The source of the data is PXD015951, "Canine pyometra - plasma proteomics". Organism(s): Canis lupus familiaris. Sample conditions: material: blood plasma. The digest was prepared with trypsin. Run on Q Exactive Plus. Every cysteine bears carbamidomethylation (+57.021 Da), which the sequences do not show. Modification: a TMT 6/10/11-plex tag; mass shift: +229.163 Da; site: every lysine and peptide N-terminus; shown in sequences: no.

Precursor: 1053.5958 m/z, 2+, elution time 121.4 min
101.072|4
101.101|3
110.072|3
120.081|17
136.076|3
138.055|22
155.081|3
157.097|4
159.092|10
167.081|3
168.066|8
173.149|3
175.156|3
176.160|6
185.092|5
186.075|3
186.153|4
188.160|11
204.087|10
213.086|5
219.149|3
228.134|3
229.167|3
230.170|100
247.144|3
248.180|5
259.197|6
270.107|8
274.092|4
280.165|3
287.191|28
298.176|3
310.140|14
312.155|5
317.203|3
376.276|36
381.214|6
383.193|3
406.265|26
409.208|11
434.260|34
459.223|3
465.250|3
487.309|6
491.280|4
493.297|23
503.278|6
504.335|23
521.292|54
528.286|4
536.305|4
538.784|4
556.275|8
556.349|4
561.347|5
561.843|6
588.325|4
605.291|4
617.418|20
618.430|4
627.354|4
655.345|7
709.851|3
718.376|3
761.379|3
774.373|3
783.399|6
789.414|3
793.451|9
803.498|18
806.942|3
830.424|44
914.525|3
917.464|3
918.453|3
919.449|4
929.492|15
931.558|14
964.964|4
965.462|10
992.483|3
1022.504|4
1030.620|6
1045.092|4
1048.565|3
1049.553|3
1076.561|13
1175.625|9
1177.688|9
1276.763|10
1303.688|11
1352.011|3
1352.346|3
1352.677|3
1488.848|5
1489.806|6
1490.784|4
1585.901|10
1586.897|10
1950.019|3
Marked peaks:
101.072	imm. Q
120.081	imm. F
157.097	internal SP-CO
159.092	imm. W
167.081	internal SP-H2O
185.092	internal SP
213.086	internal PD
219.149	internal VF-CO
228.134	internal VQ
230.170	whole tag
247.144	internal VF
259.197	a1
287.191	b1
310.140	internal PPD
312.155	internal PDV
376.276	y1
406.265	a2
409.208	internal PPDV
434.260	b2
459.223	internal PDVF
487.309	y2-NH3
493.297	a3
503.278	b3-H2O
504.335	y2
521.292	b3
556.275	internal PPDVF
617.418	y3
655.345	internal PPDVFV
793.451	y11++
803.498	y4
830.424	b6
914.525	y5-NH3
929.492	b7
931.558	y5
1030.620	y6
1048.565	a8
1076.561	b8
1175.625	b9
1177.688	y7
1276.763	y8
1303.688	b10
1488.848	y10
1585.901	y11
1586.897	y11 M+1
Possible identities:
1. GFSPPDVFVQWLQK, probability 99%
PTMs: only the fixed ones
Elemental formula: C96[13C]8H154N20[15N]2O24
Calculated mass: 2105.1715 Da
Error: +2.6 ppm
Intensity explained: 72%
Bonds covered: 12 of 13
Neutral mass: 2105.177 Da
Probably mixed in: SQCLAEVERDELPGDLPSLAADFVEDKEVCK, 4+, precursor 1052.55. Ions: y2 536.305, b3 605.291, b4 718.376, b5 789.414, b6 918.453